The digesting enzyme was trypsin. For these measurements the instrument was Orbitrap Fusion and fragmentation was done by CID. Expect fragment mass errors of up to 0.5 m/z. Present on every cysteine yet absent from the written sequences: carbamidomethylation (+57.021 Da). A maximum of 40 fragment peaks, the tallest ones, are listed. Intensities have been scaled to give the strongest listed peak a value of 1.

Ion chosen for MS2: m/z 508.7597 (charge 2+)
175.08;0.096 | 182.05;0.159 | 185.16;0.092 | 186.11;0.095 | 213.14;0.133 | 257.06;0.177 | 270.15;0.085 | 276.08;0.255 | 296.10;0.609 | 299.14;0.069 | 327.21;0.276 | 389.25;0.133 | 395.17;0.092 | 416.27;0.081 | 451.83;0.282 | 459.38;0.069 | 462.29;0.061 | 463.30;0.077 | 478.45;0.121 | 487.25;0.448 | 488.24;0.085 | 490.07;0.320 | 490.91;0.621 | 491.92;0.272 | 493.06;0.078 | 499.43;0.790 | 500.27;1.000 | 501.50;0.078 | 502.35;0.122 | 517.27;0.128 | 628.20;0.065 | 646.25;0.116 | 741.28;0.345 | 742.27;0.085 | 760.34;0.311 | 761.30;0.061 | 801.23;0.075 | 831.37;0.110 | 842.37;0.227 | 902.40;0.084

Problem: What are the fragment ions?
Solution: y5 at 628.20, b4 at 389.25, y3-H2O at 395.17, b2 or y1 at 175.08, b3 or y2 at 276.08, y6 or b7 at 741.28, y7 or b8 at 842.37, p-H2O^2 at 499.43

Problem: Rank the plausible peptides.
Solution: SSTLNTHTR
P(correct): 98%
Alternatives: none in contention

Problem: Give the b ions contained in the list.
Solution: b4.

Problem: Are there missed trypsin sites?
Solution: There are none.

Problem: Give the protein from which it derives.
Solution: Fez family zinc finger protein 1 (FEZF1, A0PJY2), residues 328 to 336.

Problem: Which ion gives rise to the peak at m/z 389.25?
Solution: At m/z 389.25: b4, corresponding to the first 4 residues (SSTL), charge 1+.